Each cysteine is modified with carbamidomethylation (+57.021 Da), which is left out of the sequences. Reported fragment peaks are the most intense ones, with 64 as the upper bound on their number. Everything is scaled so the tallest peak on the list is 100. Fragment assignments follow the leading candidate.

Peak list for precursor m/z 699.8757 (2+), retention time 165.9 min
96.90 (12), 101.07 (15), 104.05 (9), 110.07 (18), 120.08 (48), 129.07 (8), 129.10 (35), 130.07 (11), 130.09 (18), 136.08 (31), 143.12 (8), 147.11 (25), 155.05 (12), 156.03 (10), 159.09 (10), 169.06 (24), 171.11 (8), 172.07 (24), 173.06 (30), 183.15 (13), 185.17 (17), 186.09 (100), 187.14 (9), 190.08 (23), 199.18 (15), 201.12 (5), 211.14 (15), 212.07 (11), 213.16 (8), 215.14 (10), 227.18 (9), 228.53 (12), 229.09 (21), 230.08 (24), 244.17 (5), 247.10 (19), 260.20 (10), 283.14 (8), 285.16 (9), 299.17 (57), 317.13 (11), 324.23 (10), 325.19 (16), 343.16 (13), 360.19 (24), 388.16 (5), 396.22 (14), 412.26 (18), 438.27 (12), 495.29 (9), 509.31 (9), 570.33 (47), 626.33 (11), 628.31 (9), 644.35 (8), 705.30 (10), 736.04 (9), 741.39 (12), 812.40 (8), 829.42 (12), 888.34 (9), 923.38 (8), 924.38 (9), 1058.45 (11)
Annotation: imm(Q) at 101.07, imm(M) at 104.05, int. IG-CO at 143.12, b2-NH3 at 169.06, int. IG at 171.11, y2-H2O at 172.07, y2-NH3 at 173.06, int. PI-CO at 183.15, b2 at 186.09, int. LT-CO at 187.14, y2 at 190.08, int. IL-CO at 199.18, int. PI at 211.14, int. LT at 215.14, int. IL at 227.18, y3-H2O at 229.09, y3-NH3 at 230.08, y3 at 247.10, int. ANP at 283.14, int. IGN at 285.16, b3 at 299.17, int. MAN at 317.13, int. PII at 324.23, int. NPI at 325.19, y4-NH3 at 343.16, y4 at 360.19, int. ANPI at 396.22, b4 at 412.26, int. NPII at 438.27, b5-H2O at 495.29, y6 at 570.33, b6-H2O at 626.33, b6 at 644.35, b8-NH3 at 812.40, b8 at 829.42
Match: GQILTMANPIIGNG [very strong]
Modified residues: none
Elemental formula: C60H103N17O19S
Theoretical neutral mass: 1397.7337 Da
Observed mass: 1397.737 Da
Termini: one end was not made by the enzyme
Stretches of unproven order: G1-Q2, T5-M6, A7-N8, P9-I10, N13-G14

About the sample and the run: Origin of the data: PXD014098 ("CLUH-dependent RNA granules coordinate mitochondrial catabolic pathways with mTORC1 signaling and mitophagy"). Source organism: Mus musculus. The sample: material: primary hepatocytes; genotype: liver-specific Cluh knockout. Proteolysis was carried out with trypsin. These are HCD spectra acquired on Q Exactive.